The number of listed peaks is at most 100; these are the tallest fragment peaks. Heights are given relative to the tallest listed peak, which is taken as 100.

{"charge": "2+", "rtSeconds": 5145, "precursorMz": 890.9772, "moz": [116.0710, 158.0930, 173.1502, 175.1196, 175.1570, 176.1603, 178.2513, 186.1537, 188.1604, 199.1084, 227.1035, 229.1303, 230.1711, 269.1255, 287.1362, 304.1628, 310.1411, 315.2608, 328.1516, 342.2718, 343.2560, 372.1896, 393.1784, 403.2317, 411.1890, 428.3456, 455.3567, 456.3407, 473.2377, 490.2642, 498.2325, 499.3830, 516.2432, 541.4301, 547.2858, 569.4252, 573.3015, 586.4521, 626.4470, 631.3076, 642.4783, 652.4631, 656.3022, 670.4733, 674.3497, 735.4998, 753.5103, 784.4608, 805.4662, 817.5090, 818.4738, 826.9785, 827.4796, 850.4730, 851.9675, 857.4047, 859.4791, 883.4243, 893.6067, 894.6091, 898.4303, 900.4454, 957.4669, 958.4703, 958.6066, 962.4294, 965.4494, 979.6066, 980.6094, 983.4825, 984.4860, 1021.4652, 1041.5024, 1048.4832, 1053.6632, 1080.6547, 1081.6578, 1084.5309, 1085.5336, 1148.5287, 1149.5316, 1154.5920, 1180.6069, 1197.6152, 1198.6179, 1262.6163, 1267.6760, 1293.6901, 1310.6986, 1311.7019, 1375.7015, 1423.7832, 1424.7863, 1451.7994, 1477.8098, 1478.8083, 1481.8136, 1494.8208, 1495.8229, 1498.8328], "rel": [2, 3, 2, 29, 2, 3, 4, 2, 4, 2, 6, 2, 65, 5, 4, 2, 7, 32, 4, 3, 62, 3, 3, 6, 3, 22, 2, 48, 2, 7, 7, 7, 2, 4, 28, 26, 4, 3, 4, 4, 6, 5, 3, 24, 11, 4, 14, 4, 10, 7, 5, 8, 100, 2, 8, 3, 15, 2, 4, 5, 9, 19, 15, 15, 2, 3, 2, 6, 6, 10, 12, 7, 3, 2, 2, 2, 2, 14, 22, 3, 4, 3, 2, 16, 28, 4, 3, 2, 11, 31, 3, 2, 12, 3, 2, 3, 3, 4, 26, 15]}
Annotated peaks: 175.1196 y1; 304.1628 y2; 403.2317 y3; 490.2642 y4; 343.2560 b1; 456.3407 b2; 569.4252 b3; 670.4733 b4; 817.5090 b5; 158.0930 y1-NH3; 287.1362 y2-NH3; 473.2377 y4-NH3; 573.3015 y5-CH4SO; 674.3497 y6-CH4SO; 900.4454 y8-CH4SO; 1148.5287 y10-CH4SO; 652.4631 b4-H2O; 753.5103 b5-CH4SO; 979.6066 b7-CH4SO; 1080.6547 b8-CH4SO; 315.2608 a1; 428.3456 a2; 541.4301 a3; 642.4783 a4; 310.1411 internal-PET-H2O; 328.1516 internal-PET; 230.1711 cleaved tag; 980.6094 b7-CH4SO 13C; 1081.6578 b8-CH4SO 13C; 1149.5316 y10-CH4SO 13C
ID: [+229.1629]-LILTM[+15.9949]PETM[+15.9949]SVER
How sure: confident, 99%
Lower-ranked matches: none found
Formula: C73[13C]4H134N17[15N]O25S2
Mass error: +4.8 ppm
Intensity explained: 43%
Source protein: cysteine synthase (Dhaf_1149, B8G0Z3)
Species: Desulfitobacterium hafniense
Order not fixed by the main ion series: P6-M9

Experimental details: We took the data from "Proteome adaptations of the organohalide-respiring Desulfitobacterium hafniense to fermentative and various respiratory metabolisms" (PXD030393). The origin of the sample is Desulfitobacterium hafniense DCB-2. Sample conditions: strain: DCB-2; material: cells; extract: OFF-Gel peptide fraction; fraction: 02. Enzyme: trypsin. Fragmentation: HCD; instrument: Orbitrap Fusion Lumos.